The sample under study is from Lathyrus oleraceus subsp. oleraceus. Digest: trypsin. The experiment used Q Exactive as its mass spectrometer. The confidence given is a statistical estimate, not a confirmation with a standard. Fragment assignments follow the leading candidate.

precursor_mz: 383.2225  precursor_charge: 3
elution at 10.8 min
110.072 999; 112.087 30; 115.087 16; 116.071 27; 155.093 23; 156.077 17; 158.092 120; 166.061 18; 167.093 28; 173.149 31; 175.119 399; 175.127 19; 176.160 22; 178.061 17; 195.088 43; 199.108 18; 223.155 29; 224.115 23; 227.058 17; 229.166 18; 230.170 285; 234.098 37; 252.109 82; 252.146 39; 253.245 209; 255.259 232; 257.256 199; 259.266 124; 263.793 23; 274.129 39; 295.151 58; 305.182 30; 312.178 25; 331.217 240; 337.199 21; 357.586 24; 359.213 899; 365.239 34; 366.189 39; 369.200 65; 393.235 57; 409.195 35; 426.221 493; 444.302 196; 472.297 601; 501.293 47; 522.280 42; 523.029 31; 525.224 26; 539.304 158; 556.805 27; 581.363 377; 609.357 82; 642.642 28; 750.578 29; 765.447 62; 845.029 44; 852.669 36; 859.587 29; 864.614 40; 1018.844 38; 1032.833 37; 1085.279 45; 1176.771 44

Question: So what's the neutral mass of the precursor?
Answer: 1146.646 Da, obtained as 3 × (m/z − 1.00728).

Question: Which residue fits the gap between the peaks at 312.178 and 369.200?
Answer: The residue matching the gap of 57.022 is glycine (G), residue mass 57.021.

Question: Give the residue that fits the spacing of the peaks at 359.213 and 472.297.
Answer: Measured gap 113.084 versus residue mass 113.084: a match to leucine or isoleucine (L/I).

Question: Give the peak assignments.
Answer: imm(H) = 110.07 | imm(R-NH3) = 112.09 | y1-NH3 = 158.09 | internal-GH-CO = 167.09 | y1 = 175.12 | internal-GH = 195.09 | cleaved tag = 230.17 | internal-GGH = 252.11 | y2-NH3 = 295.15 | b3++ = 305.18 | y2 = 312.18 | a1 = 331.22 | b1 = 359.21 | y3 = 369.20 | y4-NH3 = 409.20 | y4 = 426.22 | a2 = 444.30 | b2 = 472.30 | y5-NH3 = 522.28 | y5 = 539.30 | a3 = 581.36 | b3 = 609.36

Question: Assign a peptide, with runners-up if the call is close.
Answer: [TMT6plex]-EIHIGGHR
Confidence: 99%

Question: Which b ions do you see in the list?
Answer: b1, b2 and b3.

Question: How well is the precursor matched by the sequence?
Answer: Since the calculated m/z is 383.2226, the error works out to -0.4 ppm.